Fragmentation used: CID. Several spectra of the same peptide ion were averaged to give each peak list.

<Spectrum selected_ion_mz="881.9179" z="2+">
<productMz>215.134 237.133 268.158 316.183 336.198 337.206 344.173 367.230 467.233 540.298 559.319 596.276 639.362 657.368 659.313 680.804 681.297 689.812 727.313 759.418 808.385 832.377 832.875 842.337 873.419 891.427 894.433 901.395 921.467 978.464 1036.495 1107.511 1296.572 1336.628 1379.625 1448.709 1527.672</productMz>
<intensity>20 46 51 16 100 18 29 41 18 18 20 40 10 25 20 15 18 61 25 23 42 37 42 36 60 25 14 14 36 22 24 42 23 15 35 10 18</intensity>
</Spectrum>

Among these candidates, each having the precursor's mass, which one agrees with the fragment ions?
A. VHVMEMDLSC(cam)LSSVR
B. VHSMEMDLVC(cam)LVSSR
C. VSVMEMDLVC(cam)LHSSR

Answer: A
b and y ions with a match: 11 for A, 2 for B and 1 for C.

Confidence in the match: 99%
Matched peaks: 336.198 b3; 237.133 b2; 832.875 y14 2+ iso1; 808.385 y7; 596.276 b5; 832.377 y14 2+; 921.467 y8; 842.337 b7; 727.313 b6; 1036.495 y9; 1296.572 y11; 337.206 b3 iso1; 467.233 b4